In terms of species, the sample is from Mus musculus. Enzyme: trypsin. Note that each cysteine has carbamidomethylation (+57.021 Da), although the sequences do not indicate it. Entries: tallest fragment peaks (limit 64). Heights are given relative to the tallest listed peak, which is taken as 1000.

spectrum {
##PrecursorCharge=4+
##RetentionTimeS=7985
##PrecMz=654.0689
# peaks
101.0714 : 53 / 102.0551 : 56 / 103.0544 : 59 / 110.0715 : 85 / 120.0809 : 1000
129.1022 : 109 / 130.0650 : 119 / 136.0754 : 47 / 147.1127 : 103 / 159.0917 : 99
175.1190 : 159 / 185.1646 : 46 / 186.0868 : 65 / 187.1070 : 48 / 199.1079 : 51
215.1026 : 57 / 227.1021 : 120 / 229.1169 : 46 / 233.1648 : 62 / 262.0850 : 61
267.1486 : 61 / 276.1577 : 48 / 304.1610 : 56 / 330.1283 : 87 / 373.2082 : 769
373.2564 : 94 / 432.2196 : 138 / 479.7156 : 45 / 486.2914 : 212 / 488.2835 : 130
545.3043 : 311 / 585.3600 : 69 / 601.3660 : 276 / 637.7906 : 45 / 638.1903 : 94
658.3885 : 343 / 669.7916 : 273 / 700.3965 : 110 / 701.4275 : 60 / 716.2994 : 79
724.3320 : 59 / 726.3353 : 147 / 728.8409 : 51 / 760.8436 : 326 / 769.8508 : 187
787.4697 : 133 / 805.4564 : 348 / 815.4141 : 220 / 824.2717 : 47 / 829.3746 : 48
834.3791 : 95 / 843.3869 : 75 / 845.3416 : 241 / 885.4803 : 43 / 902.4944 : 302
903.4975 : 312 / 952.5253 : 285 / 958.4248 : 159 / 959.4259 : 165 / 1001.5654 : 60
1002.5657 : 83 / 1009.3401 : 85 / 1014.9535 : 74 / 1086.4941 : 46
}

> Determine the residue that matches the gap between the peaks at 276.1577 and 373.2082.
The observed gap, 97.0505, agrees with the residue mass of proline (P), 97.0528.

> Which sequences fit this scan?
KGM[Oxidation]DYLFSQHDLSFLDDVIPEK (prob. 0.99)

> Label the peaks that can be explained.
101.0714 imm Q, 102.0551 imm E, 110.0715 imm H, 120.0809 imm F, 129.1022 y1-H2O, 136.0754 imm Y, 147.1127 y1, 187.1070 y3 2+, 199.1079 internal PE-CO, 215.1026 internal DV, 227.1021 internal PE, 229.1169 internal DL, 276.1577 y2, 330.1283 internal DDV, 373.2082 y3, 479.7156 b8 2+, 486.2914 y4, 585.3600 y5, 669.7916 b11 2+, 724.3320 b6, 726.3353 b12 2+, 760.8436 b13-H2O 2+, 769.8508 b13 2+, 815.4141 y7, 834.3791 b14-H2O 2+, 843.3869 b14 2+, 958.4248 b8, 959.4259 b8 isotope, 1014.9535 b17 2+, 1086.4941 b9
Likely co-fragmented peptide: TCCTDWGQFFLIQER, charge 3, m/z 654.29; its peaks: 175.1190 y1, 262.0850 b2, 304.1610 y2, 432.2196 y3, 545.3043 y4, 638.1903 b5, 658.3885 y5, 805.4564 y6, 824.2717 b6, 952.5253 y7